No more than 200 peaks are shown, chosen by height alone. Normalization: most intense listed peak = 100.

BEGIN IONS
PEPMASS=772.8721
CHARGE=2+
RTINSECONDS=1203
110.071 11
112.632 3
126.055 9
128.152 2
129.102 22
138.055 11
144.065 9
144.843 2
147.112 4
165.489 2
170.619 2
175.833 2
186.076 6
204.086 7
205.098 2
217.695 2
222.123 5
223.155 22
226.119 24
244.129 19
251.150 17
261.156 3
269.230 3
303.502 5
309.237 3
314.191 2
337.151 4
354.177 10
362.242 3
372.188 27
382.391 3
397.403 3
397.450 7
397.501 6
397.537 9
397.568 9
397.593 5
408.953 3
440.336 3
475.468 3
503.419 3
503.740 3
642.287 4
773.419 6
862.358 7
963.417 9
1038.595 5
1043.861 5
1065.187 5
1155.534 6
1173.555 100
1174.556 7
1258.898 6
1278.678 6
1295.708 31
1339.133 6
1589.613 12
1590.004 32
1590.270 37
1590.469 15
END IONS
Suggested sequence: DKQPLTGYHDENK
ID confidence: 0.99
Not ruled out: none in contention
Mods: none
Calculated monoisotopic mass: 1543.7267 Da
Error: +1.9 ppm
Matched intensity: 42%
From protein: Hemicentin-1 (A0A5K4FDL1)
Location: 480-492
Species: Schistosoma mansoni
Precursor neutral mass: 1543.730 Da
Stretches of unproven order: D1-K2, P4-L5, G7-Y8, H9-D10
Annotation: y10+ (1173.555) | b3+ (372.188) | b2-H2O+ (226.119) | y1-H2O+ (129.102) | b2+ (244.129) | imm H (110.071) | b3-H2O+ (354.177) | y8+ (963.417) | y7+ (862.358) | y10+ M+1 (1174.556) | b10+ (1155.534) | y5+ (642.287) | y1+ (147.112) | y2+ (261.156)

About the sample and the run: Sample species: Schistosoma mansoni. Sample conditions: material: esophageal fragment; time: adult, 45 days after mouse infection. Enzymatic digestion was performed using trypsin.